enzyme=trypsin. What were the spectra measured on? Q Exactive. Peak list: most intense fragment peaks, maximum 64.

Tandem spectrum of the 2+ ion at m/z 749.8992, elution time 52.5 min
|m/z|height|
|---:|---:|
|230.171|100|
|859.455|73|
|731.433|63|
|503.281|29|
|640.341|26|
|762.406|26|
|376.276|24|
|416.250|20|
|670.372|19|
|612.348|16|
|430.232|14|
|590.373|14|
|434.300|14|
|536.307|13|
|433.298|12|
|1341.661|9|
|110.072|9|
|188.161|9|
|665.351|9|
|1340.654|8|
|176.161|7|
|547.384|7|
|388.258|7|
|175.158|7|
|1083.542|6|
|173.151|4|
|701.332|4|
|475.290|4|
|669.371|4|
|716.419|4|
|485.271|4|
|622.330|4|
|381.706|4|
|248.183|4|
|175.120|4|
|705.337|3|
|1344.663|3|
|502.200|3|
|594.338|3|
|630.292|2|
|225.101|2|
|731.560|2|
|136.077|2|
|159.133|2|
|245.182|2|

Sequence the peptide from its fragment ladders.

The precursor is at m/z 749.8992, its charge is 2+, and its neutral mass is 1497.784 Da.

Start at 19.018 (water plus a proton) and follow the y series from the C-terminus:
y1 376.276: +357.258 = K(+229.16)
y2 536.307: +160.031 = C(+57.02)
y3 665.351: +129.044 = E
y4 762.406: +97.055 = P
y5 859.455: +97.049 = P
y7 1083.542: +224.087 = tentatively H + S, order unknown
Beyond the last y ion, up to the whole peptide (MH+): 415.25 = W with the terminal +229.16

b ions in order from the N-terminus, measured from a proton (1.007):
b1 416.250: +415.243 = W with the terminal +229.16
b2 503.281: +87.031 = S
b3 640.341: +137.060 = H

The spectrum is assigned to [TMT6plex]-WSHPPEC[Carbamidomethyl]K[TMT6plex], calculated mass 1497.780 Da.

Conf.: 99%
What each peak is: 376.276 y1 | 536.307 y2 | 665.351 y3 | 762.406 y4 | 381.706 y4^2 | 859.455 y5 | 430.232 y5^2 | 1083.542 y7 | 416.250 b1 | 503.281 b2 | 640.341 b3 | 485.271 b2-H2O | 622.330 b3-H2O | 388.258 a1 | 475.290 a2 | 612.348 a3 | 225.101 internal SH | 110.072 H immonium | 230.171 intact tag